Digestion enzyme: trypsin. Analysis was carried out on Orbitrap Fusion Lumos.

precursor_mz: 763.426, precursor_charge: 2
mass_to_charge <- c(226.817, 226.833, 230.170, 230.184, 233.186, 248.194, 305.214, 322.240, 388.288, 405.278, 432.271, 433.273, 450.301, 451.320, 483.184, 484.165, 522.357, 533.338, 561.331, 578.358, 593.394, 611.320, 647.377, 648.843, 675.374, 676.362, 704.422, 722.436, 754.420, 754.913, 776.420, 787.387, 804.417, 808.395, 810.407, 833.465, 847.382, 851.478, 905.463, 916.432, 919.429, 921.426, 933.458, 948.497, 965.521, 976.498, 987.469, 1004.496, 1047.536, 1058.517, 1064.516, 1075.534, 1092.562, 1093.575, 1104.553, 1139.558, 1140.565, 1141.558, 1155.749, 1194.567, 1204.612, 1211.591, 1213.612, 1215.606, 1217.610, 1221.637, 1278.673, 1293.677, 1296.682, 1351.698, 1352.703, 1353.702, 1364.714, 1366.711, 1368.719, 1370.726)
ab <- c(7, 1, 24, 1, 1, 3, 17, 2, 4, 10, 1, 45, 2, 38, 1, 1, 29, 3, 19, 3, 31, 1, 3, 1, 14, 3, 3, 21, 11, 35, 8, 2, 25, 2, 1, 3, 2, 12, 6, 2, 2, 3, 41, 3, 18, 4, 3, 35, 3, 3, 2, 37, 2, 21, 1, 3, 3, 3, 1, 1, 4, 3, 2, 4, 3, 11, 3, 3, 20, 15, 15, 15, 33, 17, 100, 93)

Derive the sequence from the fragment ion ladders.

Precursor at m/z 763.426 and 2+, hence neutral mass 1524.837 Da.

y series, C-terminal residue first, counted from water plus a proton (19.018):
y1 451.320: +432.302 = K(+304.21)
y2 522.357: +71.037 = A
y3 593.394: +71.037 = A
y4 722.436: +129.042 = E
y5 851.478: +129.042 = E
y6 965.521: +114.043 = N
y7 1093.575: +128.054 = Q
Step from the last y ion to MH+: 432.27 = Q with the terminal +304.21

b ions read from the N-terminal end; the starting point is a proton (1.007):
b1 433.273: +432.266 = Q with the terminal +304.21
b2 561.331: +128.058 = Q
b3 675.374: +114.043 = N
b4 804.417: +129.043 = E
b5 933.458: +129.041 = E
b6 1004.496: +71.038 = A
b7 1075.534: +71.038 = A
The whole peptide (MH+ - H2O) lies 432.30 above the last b ion, matching K(+304.21)

Peptide: (tmtpro)-QQNEEAAK(tmtpro) | calculated mass: 1524.839 Da.

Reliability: 0.99
Explained peaks:
whole tag 305.21
a1+ 405.28
b1+ 433.27
y1+ 451.32
y2+ 522.36
a2+ 533.34
b2+ 561.33
y3+ 593.39
a3+ 647.38
b3+ 675.37
y4-H2O+ 704.42
y4+ 722.44
precursor-H2O++ 754.42
precursor-NH3++ 754.91
a4+ 776.42
b4-NH3+ 787.39
b4+ 804.42
y5-H2O+ 833.47
y5+ 851.48
a5+ 905.46
b5-NH3+ 916.43
b5+ 933.46
y6-NH3+ 948.50
y6+ 965.52
a6+ 976.50
b6-NH3+ 987.47
b6+ 1004.50
a7+ 1047.54
b7+ 1075.53
y7+ 1093.58